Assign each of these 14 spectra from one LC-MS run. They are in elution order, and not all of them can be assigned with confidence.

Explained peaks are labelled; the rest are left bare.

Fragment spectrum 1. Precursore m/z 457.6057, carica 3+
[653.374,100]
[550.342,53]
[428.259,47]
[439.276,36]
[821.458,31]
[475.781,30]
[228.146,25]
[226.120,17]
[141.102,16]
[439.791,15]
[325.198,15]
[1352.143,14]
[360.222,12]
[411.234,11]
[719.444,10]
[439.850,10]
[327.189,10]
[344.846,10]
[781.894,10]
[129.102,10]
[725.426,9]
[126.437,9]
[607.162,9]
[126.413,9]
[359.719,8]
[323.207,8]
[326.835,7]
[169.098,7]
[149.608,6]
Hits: unassigned

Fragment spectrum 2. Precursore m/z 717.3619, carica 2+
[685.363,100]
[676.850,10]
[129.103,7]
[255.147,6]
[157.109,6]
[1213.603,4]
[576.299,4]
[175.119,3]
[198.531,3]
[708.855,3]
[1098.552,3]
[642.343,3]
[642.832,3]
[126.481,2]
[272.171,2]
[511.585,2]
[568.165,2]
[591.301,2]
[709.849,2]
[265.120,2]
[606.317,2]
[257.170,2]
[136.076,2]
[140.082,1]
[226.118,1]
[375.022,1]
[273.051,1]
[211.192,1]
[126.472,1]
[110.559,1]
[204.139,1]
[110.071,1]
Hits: not identified

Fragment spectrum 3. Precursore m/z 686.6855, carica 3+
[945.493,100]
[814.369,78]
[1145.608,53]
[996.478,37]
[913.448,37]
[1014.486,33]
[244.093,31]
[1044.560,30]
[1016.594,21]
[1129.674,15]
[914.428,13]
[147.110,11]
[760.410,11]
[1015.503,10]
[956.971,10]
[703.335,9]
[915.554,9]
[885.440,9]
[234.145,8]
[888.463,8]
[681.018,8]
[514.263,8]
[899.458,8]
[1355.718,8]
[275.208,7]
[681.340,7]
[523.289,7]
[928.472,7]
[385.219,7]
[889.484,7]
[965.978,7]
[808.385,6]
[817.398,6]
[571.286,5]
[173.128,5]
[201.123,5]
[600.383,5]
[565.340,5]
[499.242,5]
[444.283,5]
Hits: unassigned

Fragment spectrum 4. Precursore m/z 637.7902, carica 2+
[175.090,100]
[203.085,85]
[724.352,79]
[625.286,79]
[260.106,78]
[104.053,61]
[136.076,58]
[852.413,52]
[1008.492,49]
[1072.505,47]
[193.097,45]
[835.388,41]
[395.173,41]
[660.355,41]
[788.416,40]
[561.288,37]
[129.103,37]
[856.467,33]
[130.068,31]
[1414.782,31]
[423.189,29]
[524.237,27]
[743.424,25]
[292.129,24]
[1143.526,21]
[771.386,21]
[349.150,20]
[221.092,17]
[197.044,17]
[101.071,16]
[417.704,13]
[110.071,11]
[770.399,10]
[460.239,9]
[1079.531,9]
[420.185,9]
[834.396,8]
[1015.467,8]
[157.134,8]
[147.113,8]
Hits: unidentified

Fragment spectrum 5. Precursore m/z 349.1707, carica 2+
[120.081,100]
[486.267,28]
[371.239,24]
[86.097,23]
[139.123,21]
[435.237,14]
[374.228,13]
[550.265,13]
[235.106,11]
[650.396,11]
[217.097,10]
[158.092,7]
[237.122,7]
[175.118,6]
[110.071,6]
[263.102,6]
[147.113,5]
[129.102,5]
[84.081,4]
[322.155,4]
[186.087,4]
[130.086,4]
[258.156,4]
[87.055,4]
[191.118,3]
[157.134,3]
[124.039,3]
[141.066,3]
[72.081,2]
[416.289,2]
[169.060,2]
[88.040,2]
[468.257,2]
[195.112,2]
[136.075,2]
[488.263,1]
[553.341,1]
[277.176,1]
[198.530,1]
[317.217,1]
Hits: unassigned

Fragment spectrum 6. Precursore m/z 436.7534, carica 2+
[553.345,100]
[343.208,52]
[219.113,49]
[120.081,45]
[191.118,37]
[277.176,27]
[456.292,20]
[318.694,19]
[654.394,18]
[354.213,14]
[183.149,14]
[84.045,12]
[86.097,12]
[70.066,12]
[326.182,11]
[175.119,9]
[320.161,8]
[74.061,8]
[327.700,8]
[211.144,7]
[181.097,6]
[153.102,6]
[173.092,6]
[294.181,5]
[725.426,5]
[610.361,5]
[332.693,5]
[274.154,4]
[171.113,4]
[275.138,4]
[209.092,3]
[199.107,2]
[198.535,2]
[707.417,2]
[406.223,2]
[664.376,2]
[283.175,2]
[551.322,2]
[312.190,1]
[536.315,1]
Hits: unknown

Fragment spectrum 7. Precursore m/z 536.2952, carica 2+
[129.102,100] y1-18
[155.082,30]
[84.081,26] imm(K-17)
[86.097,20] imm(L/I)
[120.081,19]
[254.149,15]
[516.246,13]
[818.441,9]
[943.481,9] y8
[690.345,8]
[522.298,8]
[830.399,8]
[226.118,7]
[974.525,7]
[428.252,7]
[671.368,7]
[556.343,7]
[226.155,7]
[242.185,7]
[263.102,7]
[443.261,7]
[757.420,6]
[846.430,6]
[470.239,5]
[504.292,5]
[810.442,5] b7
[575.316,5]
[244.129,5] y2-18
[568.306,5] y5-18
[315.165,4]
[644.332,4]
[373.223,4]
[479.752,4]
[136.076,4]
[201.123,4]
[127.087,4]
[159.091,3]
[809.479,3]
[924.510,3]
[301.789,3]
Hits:
- KKDNPLNDK [0.60]

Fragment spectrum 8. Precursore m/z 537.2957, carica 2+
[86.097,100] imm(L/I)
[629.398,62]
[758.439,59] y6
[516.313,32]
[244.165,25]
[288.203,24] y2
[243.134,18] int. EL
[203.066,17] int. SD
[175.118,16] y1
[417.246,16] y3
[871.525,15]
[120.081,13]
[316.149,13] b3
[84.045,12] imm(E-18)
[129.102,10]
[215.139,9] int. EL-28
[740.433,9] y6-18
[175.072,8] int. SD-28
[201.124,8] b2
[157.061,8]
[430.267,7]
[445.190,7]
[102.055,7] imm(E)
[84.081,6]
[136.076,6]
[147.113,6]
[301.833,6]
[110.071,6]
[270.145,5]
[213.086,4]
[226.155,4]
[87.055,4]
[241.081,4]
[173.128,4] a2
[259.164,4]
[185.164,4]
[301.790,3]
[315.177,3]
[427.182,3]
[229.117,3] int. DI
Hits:
- ISDIVEELR [0.50]

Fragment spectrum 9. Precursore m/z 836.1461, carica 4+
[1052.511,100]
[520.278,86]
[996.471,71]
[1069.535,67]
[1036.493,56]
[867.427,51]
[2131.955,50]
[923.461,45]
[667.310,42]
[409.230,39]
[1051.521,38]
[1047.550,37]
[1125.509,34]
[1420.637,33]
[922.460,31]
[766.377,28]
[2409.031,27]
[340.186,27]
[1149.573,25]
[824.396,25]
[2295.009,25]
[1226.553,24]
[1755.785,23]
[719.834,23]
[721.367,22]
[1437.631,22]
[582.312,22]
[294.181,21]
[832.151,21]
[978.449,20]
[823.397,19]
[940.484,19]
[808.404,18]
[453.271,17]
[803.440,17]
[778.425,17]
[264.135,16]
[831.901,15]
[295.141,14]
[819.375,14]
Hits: unidentified
Several fragments fit a peptide of similar m/z: QYLAVHEVEPNTEETVM[Oxidation]PEFK, 3+, precursor 836.06. Ions: 294.181 y2 | 520.278 y4 | 667.310 y5 | 766.377 y6 | 867.427 y7 | 940.484 b8 | 996.471 y8 | 1069.535 b9 | 1125.509 y9 | 1226.553 y10

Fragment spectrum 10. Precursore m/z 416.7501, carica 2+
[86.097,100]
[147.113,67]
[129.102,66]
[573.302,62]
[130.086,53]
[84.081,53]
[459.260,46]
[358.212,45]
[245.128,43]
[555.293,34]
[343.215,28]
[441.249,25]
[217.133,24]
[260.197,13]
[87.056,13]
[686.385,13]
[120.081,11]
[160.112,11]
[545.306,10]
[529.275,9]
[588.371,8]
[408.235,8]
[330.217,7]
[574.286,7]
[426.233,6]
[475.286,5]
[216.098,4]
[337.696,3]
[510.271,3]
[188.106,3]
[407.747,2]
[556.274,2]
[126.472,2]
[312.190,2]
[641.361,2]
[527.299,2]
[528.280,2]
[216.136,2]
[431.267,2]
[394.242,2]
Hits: unassigned

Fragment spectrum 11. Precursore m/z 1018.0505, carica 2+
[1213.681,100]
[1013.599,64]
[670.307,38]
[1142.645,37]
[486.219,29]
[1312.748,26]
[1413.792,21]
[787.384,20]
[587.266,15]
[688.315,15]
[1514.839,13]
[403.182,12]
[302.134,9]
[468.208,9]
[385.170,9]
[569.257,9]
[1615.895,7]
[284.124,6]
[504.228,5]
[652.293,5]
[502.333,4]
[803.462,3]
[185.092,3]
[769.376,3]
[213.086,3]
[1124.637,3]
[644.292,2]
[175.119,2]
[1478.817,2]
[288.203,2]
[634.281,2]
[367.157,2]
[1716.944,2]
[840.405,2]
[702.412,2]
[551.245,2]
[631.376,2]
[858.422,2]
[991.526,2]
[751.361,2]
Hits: unassigned

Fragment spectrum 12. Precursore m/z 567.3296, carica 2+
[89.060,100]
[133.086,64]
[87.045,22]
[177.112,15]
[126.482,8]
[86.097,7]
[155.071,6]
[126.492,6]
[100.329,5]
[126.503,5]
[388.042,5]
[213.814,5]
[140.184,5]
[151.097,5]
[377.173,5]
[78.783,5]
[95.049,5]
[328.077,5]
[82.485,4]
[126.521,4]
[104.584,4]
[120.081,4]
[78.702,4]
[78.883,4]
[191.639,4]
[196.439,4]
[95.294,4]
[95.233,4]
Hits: unassigned

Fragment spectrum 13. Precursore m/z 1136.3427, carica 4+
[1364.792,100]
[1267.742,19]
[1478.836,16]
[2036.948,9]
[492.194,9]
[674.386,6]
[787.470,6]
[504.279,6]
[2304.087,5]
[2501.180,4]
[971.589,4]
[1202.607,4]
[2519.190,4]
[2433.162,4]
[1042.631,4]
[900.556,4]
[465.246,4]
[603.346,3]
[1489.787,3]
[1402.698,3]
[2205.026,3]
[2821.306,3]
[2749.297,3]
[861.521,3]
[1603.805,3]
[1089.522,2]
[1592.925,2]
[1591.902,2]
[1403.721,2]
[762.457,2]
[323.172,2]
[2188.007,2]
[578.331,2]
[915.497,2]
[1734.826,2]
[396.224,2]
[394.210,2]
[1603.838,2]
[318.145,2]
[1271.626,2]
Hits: no confident match

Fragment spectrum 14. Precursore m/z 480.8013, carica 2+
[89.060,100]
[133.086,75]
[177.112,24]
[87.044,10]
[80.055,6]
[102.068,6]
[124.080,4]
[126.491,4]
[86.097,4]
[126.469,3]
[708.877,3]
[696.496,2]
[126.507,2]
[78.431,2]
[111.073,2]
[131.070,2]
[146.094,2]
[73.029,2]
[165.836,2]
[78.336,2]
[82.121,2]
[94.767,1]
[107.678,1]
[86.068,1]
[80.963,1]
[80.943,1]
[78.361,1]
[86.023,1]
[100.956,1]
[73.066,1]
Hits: not identified

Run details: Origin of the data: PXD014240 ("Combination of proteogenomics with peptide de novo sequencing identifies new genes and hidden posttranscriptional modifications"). Derived from Sordaria macrospora. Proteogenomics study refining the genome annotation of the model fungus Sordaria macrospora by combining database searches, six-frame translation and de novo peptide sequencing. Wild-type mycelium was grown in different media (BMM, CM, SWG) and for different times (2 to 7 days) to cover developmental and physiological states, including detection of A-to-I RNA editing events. Sample details: strain: R19027 (wild type); genotype: wild type; genome: PRJNA391581; material: mycelium; time: 7 days; medium: BMM liquid medium; method: trypsin digestion, pH 8. Proteolysis was carried out with trypsin.